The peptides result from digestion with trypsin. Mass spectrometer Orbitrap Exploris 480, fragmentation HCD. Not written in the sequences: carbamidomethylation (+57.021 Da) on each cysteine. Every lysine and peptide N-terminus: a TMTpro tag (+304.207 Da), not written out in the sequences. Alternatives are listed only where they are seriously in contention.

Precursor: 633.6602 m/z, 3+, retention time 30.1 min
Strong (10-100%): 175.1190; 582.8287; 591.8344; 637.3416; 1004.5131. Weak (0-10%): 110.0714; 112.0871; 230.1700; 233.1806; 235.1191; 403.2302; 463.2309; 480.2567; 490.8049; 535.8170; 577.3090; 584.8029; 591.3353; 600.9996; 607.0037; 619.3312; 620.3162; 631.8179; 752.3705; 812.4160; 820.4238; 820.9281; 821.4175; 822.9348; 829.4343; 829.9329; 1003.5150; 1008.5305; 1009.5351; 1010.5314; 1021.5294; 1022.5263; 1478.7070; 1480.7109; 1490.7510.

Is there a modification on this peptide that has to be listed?
Yes: phosphorylation on S4.

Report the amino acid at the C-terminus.
R (arginine).

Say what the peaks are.
- y1 +R, 175.1190
- y3 +LD, 403.2302
- y5 +PH, 637.3416
- y6 +D, 752.3705
- b3^2+ +KQD, 490.8049
- b5^2+ +S[Phospho]D, 631.8179
- y5-H2O, 619.3312
- y5-NH3, 620.3162
- b5-H3PO4^2+, 582.8287
- p-H3PO4^3+, 600.9996
- PH internal, 235.1191
- DPHL internal, 463.2309
- Imm-H, 110.0714
- Imm-R-NH3, 112.0871

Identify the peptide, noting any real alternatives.
KQDS[Phospho]DPHLDR
Estimated confidence: very strong

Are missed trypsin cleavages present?
1 in total, after K1.